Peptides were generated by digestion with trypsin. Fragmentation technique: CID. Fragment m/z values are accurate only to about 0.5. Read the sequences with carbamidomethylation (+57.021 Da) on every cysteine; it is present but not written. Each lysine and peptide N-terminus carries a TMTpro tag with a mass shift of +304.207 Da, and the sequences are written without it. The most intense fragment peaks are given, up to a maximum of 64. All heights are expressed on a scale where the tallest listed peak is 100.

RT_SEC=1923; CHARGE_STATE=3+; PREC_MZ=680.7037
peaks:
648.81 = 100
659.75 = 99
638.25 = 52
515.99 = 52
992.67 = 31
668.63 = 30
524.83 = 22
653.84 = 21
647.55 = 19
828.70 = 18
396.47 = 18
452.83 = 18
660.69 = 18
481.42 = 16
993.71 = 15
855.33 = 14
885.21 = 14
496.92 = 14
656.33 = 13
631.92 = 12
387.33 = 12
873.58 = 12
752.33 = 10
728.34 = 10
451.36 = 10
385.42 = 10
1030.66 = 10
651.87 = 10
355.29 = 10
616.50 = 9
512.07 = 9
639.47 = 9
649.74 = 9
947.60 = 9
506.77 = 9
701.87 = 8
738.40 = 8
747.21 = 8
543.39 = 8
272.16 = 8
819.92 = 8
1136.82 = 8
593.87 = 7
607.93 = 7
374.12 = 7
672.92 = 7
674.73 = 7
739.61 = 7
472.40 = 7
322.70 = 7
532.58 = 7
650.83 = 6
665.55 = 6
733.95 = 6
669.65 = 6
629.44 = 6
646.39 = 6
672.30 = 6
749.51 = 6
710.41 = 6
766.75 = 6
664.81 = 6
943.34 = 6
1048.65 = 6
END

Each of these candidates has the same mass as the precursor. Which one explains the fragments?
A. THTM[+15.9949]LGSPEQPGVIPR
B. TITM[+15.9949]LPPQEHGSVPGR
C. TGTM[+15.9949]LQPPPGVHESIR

It's A: THTM[+15.9949]LGSPEQPGVIPR. The b and y ions that match come to 18 for A, 3 for B and 2 for C.

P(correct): 99%
Ion assignments: y6 or b9++ 638.25 | y9 992.67 | b7++ 524.83 | b13++ 828.70 | b4++ 396.47 | b5++ 452.83 | b6++ 481.42 | y9 13C 993.71 | b14++ 885.21 | y9++ 496.92 | y3 385.42 | b7-H2O 1030.66 | y12-H2O++ or a3 616.50 | b10++ 701.87 | b2 543.39 | y2 272.16 | b3++ 322.70 | b7 1048.65